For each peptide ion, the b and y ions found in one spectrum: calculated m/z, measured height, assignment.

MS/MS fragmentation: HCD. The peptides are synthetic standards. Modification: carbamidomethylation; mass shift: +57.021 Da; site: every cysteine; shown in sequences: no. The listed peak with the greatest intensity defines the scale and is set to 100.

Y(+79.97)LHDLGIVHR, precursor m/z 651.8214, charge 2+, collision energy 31
175.1190: 29 <y1>
312.1779: 12 <y2>
357.1210: 9 <b2>
411.2463: 19 <y3>
473.7645: 100 <y8++>
494.1799: 24 <b3>
524.3303: 5 <y4>
530.3065: 9 <y9++>
581.3518: 37 <y5>
609.2068: 31 <b4>
694.4359: 44 <y6>
722.2909: 15 <b5>
779.3124: 6 <b6>
809.4628: 61 <y7>
892.3964: 10 <b7>
946.5217: 17 <y8>
991.4648: 9 <b8>
1128.5238: 6 <b9>

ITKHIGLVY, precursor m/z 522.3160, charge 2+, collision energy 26
182.0812: 39 <y1>
215.1390: 14 <b2>
281.1496: 27 <y2>
325.7029: 1 <b6++>
382.2449: 21 <b7++>
415.2502: 4 <y7++>
431.7791: 100 <b8++>
451.2551: 3 <y4>
465.7740: 16 <y8++>
480.2929: 5 <b4>
564.3392: 2 <y5>
593.3770: 14 <b5>
650.3984: 10 <b6>
701.3981: 5 <y6>
763.4825: 36 <b7>
829.4930: 19 <y7>
862.5509: 29 <b8>
930.5407: 16 <y8>

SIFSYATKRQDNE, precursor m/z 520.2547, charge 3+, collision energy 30
148.0604: 11 <y1>
201.1234: 12 <b2>
262.1034: 2 <y2>
445.7200: 1 <y7++>
481.2385: 4 <y8++>
562.7702: 12 <y9++>
598.2871: 2 <b5>
606.2862: 23 <y10++>
661.2900: 3 <y5>
679.8204: 100 <y11++>
789.3849: 3 <y6>
890.4326: 5 <y7>
961.4697: 4 <y8>
1124.5331: 1 <y9>

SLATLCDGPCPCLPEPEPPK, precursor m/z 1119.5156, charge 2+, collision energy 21
341.2183: 100 <y3>
373.2082: 13 <b4>
486.2922: 13 <b5>
567.3137: 53 <y5>
646.3229: 7 <b6>
761.3498: 40 <b7>
793.4091: 80 <y7>
818.3713: 20 <b8>
876.8731: 27 <y15++>
906.4931: 13 <y8>
933.4152: 20 <y16++>
983.9390: 20 <y17++>
1019.4576: 20 <y18++>
1075.4547: 27 <b10>
1163.5765: 60 <y10>
1420.6599: 27 <y12>
1445.6222: 40 <b13>
1477.6814: 33 <y13>
1592.7084: 20 <y14>
1671.7175: 20 <b15>
1752.7390: 27 <y15>
1897.8129: 27 <b17>

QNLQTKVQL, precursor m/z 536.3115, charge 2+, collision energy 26
132.1019: 47 <y1>
243.1088: 64 <b2>
260.1605: 42 <y2>
356.1928: 49 <b3>
470.7642: 30 <b8++>
487.3239: 35 <y4>
588.3715: 100 <y5>
716.4301: 98 <y6>
812.4625: 42 <b7>
829.5142: 69 <y7>

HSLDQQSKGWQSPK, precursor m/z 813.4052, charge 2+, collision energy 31
147.1128: 16 <y1>
225.0982: 94 <b2>
244.1656: 100 <y2>
331.1976: 76 <y3>
338.1823: 18 <b3>
453.2092: 66 <b4>
459.2562: 20 <y4>
581.2678: 19 <b5>
584.2807: 7 <b10++>
587.3042: 11 <y10++>
644.8177: 7 <y11++>
645.3355: 16 <y5>
691.8260: 31 <b12++>
701.3597: 36 <y12++>
702.3569: 49 <y6>
709.3264: 30 <b6>
744.8757: 85 <y13++>
796.3584: 33 <b7>
830.4519: 18 <y7>
917.4839: 38 <y8>
924.4534: 29 <b8>
981.4749: 5 <b9>
1045.5425: 24 <y9>
1167.5542: 21 <b10>
1173.6011: 43 <y10>
1288.6281: 49 <y11>
1295.6127: 39 <b11>
1382.6448: 39 <b12>
1401.7122: 54 <y12>
1488.7441: 32 <y13>

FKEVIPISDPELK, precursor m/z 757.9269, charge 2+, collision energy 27
147.1128: 2 <y1>
260.1969: 5 <y2>
276.1707: 19 <b2>
405.2133: 12 <b3>
486.2922: 34 <y4>
504.2816: 17 <b4>
601.3192: 2 <y5>
617.3657: 40 <b5>
684.3926: 5 <y12++>
688.3512: 5 <y6>
801.4352: 2 <y7>
827.5026: 2 <b7>
898.4880: 100 <y8>
1011.5721: 19 <y9>
1029.5615: 8 <b9>
1110.6405: 11 <y10>
1239.6831: 19 <y11>
1255.6569: 2 <b11>

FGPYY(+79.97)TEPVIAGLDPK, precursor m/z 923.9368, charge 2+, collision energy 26
147.1128: 5 <y1>
244.1656: 48 <y2>
302.1499: 2 <b3>
359.1925: 2 <y3>
465.2133: 2 <b4>
529.2980: 8 <y5>
600.3351: 14 <y6>
708.2429: 16 <b5>
713.4192: 7 <y7>
809.2906: 2 <b6>
821.8918: 100 <y14++>
850.4026: 17 <y15++>
909.5404: 31 <y9>
1038.5830: 7 <y10>
1134.4543: 5 <b9>
1139.6306: 23 <y11>
1318.5756: 5 <b11>
1382.6603: 9 <y12>
1545.7236: 2 <y13>
1603.7080: 12 <b14>

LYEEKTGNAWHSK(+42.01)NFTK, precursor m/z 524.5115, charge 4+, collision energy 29
147.1128: 10 <y1>
248.1605: 5 <y2>
277.1547: 13 <b2>
452.2378: 12 <y7++>
509.2718: 1 <y4>
520.9354: 5 <y13+++>
545.2775: 4 <y8++>
563.9496: 10 <y14+++>
580.7960: 4 <y9++>
606.9638: 33 <y15+++>
637.8174: 3 <y10++>
661.3183: 100 <y16+++>
666.3282: 15 <y11++>
679.3774: 4 <y5>
716.8521: 29 <y12++>
764.3825: 2 <b6>
766.4094: 19 <y6>
780.8995: 11 <y13++>
845.4208: 12 <y14++>
903.4683: 13 <y7>
909.9421: 3 <y15++>
1089.5476: 1 <y8>

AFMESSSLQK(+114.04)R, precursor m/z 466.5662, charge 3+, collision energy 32
175.1190: 23 <y1>
219.1128: 43 <b2>
329.7034: 6 <y4++>
350.1533: 3 <b3>
373.2194: 6 <y5++>
416.7354: 6 <y6++>
417.2568: 37 <y2>
460.2514: 8 <y7++>
479.1959: 2 <b4>
524.7727: 4 <y8++>
545.3154: 89 <y3>
566.2279: 2 <b5>
590.2930: 5 <y9++>
658.3995: 44 <y4>
745.4315: 53 <y5>
832.4636: 39 <y6>
919.4955: 100 <y7>
1048.5382: 27 <y8>

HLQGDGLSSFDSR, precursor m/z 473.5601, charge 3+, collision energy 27
175.1190: 4 <y1>
251.1503: 14 <b2>
262.1510: 49 <y2>
262.6268: 6 <y4++>
276.1323: 1 <b5++>
304.6430: 4 <b6++>
306.1428: 4 <y5++>
349.6588: 4 <y6++>
377.1779: 28 <y3>
379.2088: 6 <b3>
404.7010: 8 <b8++>
436.2303: 5 <b4>
524.2463: 43 <y4>
551.2573: 9 <b5>
608.2787: 100 <b6>
611.2784: 48 <y5>
698.3104: 81 <y6>
721.3628: 33 <b7>
808.3948: 5 <b8>
868.4159: 1 <y8>
895.4268: 1 <b9>

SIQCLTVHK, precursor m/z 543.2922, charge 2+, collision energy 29
147.1128: 19 <y1>
201.1234: 49 <b2>
284.1717: 40 <y2>
329.1819: 18 <b3>
383.2401: 14 <y3>
443.2342: 57 <y7++>
484.2878: 32 <y4>
489.2126: 7 <b4>
499.7762: 13 <y8++>
597.3719: 25 <y5>
602.2966: 5 <b5>
703.3444: 2 <b6>
757.4025: 83 <y6>
885.4611: 100 <y7>
939.4717: 9 <b8>

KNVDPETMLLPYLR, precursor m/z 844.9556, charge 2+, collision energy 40
175.1190: 39 <y1>
243.1452: 15 <b2>
288.2030: 5 <y2>
342.2136: 16 <b3>
451.2664: 3 <y3>
457.2405: 24 <b4>
548.3191: 38 <y4>
661.4032: 14 <y5>
774.4872: 12 <y6>
905.5277: 11 <y7>
915.4241: 1 <b8>
1006.5754: 22 <y8>
1135.6180: 7 <y9>
1232.6708: 100 <y10>
1347.6978: 9 <y11>
1446.7661: 2 <y12>